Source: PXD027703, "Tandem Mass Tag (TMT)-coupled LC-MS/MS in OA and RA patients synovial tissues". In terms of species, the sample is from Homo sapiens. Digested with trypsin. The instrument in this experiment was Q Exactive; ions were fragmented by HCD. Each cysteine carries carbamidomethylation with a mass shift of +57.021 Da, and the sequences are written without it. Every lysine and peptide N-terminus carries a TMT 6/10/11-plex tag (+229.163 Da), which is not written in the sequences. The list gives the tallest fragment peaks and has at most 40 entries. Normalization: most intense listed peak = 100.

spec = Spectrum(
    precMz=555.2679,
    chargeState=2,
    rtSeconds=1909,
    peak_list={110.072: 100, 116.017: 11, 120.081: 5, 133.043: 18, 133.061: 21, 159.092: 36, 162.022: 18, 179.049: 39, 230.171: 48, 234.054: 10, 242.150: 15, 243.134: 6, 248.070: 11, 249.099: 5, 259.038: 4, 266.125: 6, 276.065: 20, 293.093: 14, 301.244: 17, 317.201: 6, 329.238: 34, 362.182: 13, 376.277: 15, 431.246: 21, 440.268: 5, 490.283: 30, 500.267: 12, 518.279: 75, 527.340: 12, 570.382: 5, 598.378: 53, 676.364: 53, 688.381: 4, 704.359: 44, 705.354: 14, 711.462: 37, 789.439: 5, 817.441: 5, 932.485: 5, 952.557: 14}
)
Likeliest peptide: SNSWLNC
Probability: 99%
PTMs: only the fixed ones
Theoretical neutral mass: 1108.5174 Da
Error: +3.4 ppm
Matched intensity: 49%
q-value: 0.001
Protein match: Stromelysin-1 (MMP3, P08254)
Protein's organism: Homo sapiens
Precursor neutral mass: 1108.521 Da
Order taken from the database: none
Peak identities: 179.049 y1, 293.093 y2, 317.201 b1, 431.246 b2, 518.279 b3, 704.359 b4, 817.441 b5, 276.065 y2-NH3, 500.267 b3-H2O, 490.283 a3, 676.364 a4, 133.043 imm(C(cam)), 159.092 imm(W), 230.171 tag ion